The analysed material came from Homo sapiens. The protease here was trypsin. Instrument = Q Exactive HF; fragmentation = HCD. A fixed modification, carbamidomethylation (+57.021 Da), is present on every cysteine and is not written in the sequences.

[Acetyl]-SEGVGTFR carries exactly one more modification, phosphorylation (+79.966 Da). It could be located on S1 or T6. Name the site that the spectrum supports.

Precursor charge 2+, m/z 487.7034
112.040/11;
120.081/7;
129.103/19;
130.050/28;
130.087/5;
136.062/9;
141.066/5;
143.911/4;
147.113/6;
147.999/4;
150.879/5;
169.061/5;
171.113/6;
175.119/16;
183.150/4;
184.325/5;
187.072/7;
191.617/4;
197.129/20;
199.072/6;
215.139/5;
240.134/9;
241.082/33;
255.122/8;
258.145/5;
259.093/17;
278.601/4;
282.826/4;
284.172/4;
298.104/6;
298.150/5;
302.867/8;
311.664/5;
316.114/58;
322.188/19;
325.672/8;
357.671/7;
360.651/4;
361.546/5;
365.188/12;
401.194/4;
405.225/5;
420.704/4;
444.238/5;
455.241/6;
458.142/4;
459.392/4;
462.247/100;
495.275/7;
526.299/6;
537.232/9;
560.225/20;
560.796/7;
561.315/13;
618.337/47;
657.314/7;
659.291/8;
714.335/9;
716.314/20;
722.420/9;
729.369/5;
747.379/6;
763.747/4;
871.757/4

Localized to T6: [Acetyl]-SEGVGT[Phospho]FR. There is a fit between b1 at 130.050, b3 at 316.114 and y4 at 560.225 and T6, and none between b1 at 130.050, b3 at 316.114 and y4 at 560.225 and S1.

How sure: firm, 99%
Annotated peaks: imm F at 120.08, b1 at 130.05, int(EG-H2O) at 169.06, y1 at 175.12, int(EG) at 187.07, b2-H2O at 241.08, b2 at 259.09, b3-H2O at 298.10, b3 at 316.11, y2 at 322.19, y3-H3PO4 at 405.23, y4-H3PO4 at 462.25, y4 at 560.23, y5-H3PO4 at 561.32, y6-H3PO4 at 618.34, y5 at 659.29, y6 at 716.31, y7-H3PO4 at 747.38